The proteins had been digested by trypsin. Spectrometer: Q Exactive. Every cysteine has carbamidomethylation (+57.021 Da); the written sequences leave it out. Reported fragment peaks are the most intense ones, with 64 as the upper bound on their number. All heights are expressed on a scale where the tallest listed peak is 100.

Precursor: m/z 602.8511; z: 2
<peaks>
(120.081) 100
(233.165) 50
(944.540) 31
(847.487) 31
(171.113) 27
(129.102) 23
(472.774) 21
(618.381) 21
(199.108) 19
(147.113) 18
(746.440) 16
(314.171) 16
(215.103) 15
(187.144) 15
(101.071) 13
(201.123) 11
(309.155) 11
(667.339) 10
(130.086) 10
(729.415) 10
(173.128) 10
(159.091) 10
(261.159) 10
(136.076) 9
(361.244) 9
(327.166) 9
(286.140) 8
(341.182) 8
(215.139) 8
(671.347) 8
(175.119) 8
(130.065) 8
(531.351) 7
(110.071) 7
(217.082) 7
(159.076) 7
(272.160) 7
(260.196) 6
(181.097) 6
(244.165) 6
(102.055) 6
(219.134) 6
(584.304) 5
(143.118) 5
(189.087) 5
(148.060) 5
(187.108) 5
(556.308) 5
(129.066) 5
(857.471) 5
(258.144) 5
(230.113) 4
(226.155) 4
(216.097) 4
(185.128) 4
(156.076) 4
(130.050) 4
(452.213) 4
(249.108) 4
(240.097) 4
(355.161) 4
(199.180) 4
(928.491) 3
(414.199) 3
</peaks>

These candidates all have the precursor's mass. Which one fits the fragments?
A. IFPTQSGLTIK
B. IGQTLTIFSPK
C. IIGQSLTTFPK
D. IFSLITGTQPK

The answer is A. Per candidate, the matched b and y ions number 10 for A, 3 for B, 2 for C and 5 for D.

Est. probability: 0.99
Interpreted peaks: 147.11 y1; 260.20 y2; 361.24 y3; 531.35 y5; 618.38 y6; 746.44 y7; 847.49 y8; 944.54 y9; 472.77 y9²⁺; 261.16 b2; 129.10 y1-H2O; 130.09 y1-NH3; 729.42 y7-NH3; 233.17 a2; 143.12 internal GL-CO; 171.11 internal GL; 181.10 internal PT-H2O; 187.14 internal LT-CO; 199.11 internal PT; 215.14 internal LT; 216.10 internal QS; 230.11 internal TQ; 258.14 internal SGL; 272.16 internal GLT; 309.16 internal PTQ-H2O; 327.17 internal PTQ; 414.20 internal PTQS; 584.30 internal PTQSGL; 101.07 imm. Q; 120.08 imm. F